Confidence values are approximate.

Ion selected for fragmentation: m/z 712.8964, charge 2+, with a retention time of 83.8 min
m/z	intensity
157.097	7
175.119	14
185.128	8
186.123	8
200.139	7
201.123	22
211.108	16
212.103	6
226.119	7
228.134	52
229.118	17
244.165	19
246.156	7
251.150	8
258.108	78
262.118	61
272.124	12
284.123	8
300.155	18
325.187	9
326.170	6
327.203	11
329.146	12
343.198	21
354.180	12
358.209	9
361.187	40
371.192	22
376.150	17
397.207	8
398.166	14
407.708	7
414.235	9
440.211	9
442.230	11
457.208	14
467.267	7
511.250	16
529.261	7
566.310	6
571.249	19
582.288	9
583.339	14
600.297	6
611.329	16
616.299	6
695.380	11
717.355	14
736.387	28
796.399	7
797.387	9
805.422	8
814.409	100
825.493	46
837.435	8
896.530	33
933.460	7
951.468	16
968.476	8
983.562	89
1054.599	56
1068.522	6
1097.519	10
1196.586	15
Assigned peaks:
y1	175.119
y2	246.156
y7	825.493
y8	896.530
y9	983.562
y10	1054.599
b3	258.108
b4	371.192
b5	442.230
b6	529.261
b7	600.297
b6-H2O	511.250
b7-H2O	582.288
a4	343.198
a5	414.235
int ADL	300.155
int PQQ	354.180
Rank 1: AADLASALPQQIAR
Match confidence: confident, 99%
Formula: C61H105N19O20
Error: -0.1 ppm
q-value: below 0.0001
Species: Ruegeria pomeroyi
Order not fixed by the main ion series: A1-D3, L8-I12
Probably co-isolated: FNVLHPPFDNPK (2+, m/z 712.87): y2 244.165, b2 262.118, y3 358.209, b3 361.187, b5 611.329, y6 717.355, y7 814.409, y8 951.468

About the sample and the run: Organisms in this study: Alteromonas macleodii and Ruegeria pomeroyi DSS-3. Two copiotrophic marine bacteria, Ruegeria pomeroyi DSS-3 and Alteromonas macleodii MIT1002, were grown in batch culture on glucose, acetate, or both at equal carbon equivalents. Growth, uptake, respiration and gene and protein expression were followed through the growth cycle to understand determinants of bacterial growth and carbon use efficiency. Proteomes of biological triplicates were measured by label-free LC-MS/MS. Enzymatic digestion was performed using trypsin. MS instrument: Orbitrap Fusion.